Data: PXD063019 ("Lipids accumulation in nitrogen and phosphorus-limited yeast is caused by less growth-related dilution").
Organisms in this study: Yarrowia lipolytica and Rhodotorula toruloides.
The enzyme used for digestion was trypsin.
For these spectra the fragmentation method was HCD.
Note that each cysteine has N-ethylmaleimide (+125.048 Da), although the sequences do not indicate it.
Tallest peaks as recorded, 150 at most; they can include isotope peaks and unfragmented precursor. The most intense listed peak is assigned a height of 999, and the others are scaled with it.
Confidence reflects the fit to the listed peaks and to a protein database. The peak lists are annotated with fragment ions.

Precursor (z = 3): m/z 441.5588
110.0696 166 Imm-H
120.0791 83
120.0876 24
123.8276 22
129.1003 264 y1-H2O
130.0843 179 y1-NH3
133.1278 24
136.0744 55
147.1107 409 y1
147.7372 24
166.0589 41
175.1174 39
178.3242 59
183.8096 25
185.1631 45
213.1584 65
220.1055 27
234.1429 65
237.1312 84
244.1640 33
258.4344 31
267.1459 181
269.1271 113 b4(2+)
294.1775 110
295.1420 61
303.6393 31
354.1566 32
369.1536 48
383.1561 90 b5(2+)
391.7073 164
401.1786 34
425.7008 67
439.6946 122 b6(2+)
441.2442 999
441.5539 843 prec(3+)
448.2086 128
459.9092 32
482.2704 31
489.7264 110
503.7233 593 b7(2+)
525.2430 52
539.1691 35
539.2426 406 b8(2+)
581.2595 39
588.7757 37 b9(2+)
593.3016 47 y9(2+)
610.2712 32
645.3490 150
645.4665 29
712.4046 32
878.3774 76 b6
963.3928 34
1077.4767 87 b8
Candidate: HRQDCLQAVK
How sure: 0.99
Close rivals: none
Molecular formula: C55H91N19O17S | Mass error: -1.2 ppm | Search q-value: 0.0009 | Measured neutral mass: 1321.655 Da